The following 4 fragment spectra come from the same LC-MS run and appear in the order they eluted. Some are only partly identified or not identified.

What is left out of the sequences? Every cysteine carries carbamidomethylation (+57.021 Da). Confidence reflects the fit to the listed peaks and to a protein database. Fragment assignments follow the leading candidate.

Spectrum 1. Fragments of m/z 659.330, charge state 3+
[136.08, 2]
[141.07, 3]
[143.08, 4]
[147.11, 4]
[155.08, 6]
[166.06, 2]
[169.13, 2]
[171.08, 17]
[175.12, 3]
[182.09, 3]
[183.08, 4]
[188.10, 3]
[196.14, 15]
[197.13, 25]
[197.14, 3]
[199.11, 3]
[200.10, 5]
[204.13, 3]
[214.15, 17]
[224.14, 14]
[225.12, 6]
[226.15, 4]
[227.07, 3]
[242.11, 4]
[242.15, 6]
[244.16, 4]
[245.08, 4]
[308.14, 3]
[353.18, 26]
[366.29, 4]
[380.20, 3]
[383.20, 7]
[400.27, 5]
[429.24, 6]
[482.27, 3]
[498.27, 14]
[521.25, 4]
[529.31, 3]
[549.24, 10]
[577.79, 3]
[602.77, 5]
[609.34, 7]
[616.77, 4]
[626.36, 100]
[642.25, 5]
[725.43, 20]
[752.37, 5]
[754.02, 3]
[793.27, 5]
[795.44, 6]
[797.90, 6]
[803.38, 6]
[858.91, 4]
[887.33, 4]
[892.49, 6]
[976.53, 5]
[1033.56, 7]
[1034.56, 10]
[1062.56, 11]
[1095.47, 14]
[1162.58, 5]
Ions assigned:
y5+ 626.36
b3-NH3+ 353.18
int. VP 197.13
y6+ 725.43
a2+ 214.15
b11-H2O+ 1095.47
b2-H2O+ 224.14
y5-NH3+ 609.34
int. PER 383.20
y10+ 1033.56
y15++ 803.38
b2+ 242.15
b2-NH3+ 225.12
y3+ 400.27
int. QA 200.10
y9+ 976.53
y11+ 1162.58
y1+ 147.11
b12-H2O++ 616.77
int. DE 245.08
y2-H2O+ 226.15
y2+ 244.16
y16-NH3++ 858.91
int. VPER 482.27
y4+ 529.31
int. DE-H2O 227.07
int. VP-CO 169.13
Putative peptide: QLQAQDEEGGGHVPERPK isolated at M+1
How sure: fairly high
Also possible: none found
Modified residues: none | Explained intensity: 62%

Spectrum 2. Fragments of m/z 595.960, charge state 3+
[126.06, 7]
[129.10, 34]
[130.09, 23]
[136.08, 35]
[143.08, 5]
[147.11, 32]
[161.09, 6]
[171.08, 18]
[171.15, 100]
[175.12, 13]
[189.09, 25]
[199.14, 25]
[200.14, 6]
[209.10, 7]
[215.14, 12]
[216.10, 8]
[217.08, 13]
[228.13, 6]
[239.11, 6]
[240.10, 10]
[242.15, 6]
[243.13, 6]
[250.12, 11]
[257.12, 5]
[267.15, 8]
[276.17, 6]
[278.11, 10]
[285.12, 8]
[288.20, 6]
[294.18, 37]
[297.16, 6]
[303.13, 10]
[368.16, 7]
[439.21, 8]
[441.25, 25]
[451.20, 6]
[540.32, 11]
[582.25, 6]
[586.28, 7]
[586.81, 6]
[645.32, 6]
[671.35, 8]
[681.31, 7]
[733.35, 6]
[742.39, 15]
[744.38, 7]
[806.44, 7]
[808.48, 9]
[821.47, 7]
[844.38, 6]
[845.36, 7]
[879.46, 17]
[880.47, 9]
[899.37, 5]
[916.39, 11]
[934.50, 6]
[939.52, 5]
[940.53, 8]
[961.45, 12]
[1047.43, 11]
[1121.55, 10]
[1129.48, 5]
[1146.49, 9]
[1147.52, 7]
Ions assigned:
a2+ 171.15
y2+ 294.18
imm(Y) 136.08
y1-H2O+ 129.10
y1+ 147.11
int. ST 189.09
b2+ 199.14
y3+ 441.25
y1-NH3+ 130.09
int. ST-H2O 171.08
y7+ 879.46
y6+ 742.39
int. TN[Deamidated] 217.08
y4+ 540.32
int. YN-CO 250.12
int. YN 278.11
y9+ 1121.55
y5+ 671.35
int. HA 209.10
y2-H2O+ 276.17
int. ST-CO 161.09
Putative peptide: VVSTN[Deamidated]YNQHAMVFFK
How sure: medium
Also possible: VVSTNYN[Deamidated]QHAMVFFK (very low); VVSTNYNQ[Deamidated]HAMVFFK (very low)

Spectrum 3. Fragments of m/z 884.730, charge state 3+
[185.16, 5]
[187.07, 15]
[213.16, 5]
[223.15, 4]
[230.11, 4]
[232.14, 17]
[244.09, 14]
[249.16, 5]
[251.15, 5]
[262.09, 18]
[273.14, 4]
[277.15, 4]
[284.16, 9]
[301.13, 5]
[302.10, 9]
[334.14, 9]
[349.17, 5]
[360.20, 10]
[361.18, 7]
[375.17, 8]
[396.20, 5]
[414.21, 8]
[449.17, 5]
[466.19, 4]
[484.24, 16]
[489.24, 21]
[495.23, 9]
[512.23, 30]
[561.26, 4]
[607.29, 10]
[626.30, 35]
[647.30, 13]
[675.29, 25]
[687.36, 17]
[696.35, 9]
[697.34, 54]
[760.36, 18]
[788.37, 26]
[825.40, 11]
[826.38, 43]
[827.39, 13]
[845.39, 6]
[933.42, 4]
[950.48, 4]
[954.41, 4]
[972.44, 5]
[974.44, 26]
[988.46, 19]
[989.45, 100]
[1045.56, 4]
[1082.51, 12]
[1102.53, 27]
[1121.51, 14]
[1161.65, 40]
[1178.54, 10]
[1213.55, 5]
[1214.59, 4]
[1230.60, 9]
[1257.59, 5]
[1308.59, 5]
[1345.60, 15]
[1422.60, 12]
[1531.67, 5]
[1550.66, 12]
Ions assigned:
y8+ 989.45
y6+ 697.34
y7+ 826.38
y5+ 626.30
b4+ 512.23
y9+ 1102.53
b8+ 974.44
b6+ 788.37
b5+ 675.29
y4+ 489.24
b2+ 262.09
y2+ 232.14
a4+ 484.24
y11+ 1345.60
int. GE 187.07
int. DQ 244.09
b9+ 1121.51
a5+ 647.30
b7-H2O+ 827.39
b12+ 1422.60
b13+ 1550.66
b10+ 1178.54
y3+ 360.20
y10-NH3++ 607.29
int. GEF 334.14
y10+ 1230.60
int. GED 302.10
y8++ 495.23
int. LHY 414.21
b3+ 375.17
b7+ 845.39
int. YL-CO 249.16
int. LH 251.15
int. HY 301.13
int. FGED 449.17
y6++ 349.17
y10-NH3+ 1213.55
y13+ 1531.67
int. LH-CO 223.15
int. YL 277.15
int. HY-CO 273.14
b9++ 561.26
Putative peptide: TCLHYLGEFGEDQIYEAHQ[Deamidated]QGR
How sure: low
Also possible: TCLHYLGEFGEDQIYEAHQQ[Deamidated]GR (low)

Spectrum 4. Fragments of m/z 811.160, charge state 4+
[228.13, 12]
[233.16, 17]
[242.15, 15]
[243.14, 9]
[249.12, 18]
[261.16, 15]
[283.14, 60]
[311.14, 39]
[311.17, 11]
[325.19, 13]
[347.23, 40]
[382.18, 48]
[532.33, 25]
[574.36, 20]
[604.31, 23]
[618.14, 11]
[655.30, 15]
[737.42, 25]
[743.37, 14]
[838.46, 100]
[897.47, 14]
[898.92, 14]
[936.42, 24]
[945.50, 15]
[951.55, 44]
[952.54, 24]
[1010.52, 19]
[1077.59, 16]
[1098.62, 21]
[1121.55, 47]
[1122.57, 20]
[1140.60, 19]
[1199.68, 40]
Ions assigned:
y7+ 838.46
y8+ 951.55
y3+ 347.23
y10+ 1199.68
y6+ 737.42
b17++ 936.42
y9+ 1098.62
y5+ 574.36
int. TF 249.12
int. FI-CO 233.16
b11++ 655.30
int. FI 261.16
b6+ 743.37
int. VQ 228.13
int. EL 243.14
Putative peptide: SRQELEQHSVDTASTSDAVTFITYVQSLK isolated at M+1
How sure: fairly high
Also possible: none found
Modified residues: none | Explained intensity: 49%

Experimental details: Sample species: Homo sapiens. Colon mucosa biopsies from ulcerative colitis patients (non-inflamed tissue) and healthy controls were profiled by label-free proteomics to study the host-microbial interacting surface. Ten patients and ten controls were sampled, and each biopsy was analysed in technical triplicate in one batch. Conditions of this sample: material: colon mucosa biopsy (sigmoid); clinical group: ulcerative colitis (non-inflamed tissue); method: nanoLC C18, Q Exactive Plus, positive DDA, label-free. The protease here was trypsin. Method used for fragmentation: HCD.